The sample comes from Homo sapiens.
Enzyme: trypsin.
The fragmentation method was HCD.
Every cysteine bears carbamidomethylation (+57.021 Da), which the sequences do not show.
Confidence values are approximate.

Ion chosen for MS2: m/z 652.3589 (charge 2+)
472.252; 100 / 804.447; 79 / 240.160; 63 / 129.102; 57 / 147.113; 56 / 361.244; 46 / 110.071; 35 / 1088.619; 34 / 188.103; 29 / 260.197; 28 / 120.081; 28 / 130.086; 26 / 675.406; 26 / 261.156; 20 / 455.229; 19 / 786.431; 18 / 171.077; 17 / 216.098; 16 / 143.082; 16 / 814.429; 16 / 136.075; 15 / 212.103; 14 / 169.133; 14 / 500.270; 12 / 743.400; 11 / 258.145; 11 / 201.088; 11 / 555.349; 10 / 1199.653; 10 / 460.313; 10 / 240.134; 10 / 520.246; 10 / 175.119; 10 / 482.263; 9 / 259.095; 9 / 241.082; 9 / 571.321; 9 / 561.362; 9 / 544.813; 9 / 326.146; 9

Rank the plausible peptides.
- EEKLEQSTIVK: firm

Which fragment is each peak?
804.45 y7
129.10 y1-H2O
147.11 y1
130.09 y1-NH3
675.41 y6
786.43 y7-H2O
500.27 b4
460.31 y4
482.26 b4-H2O
259.10 b2
241.08 b2-H2O

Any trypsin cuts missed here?
Count: 1. Location: after K3.

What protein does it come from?
Peptidyl-prolyl cis-trans isomerase FKBP4 (FKBP4, Q02790), residues 264 to 274.

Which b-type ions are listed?
b2 and b4.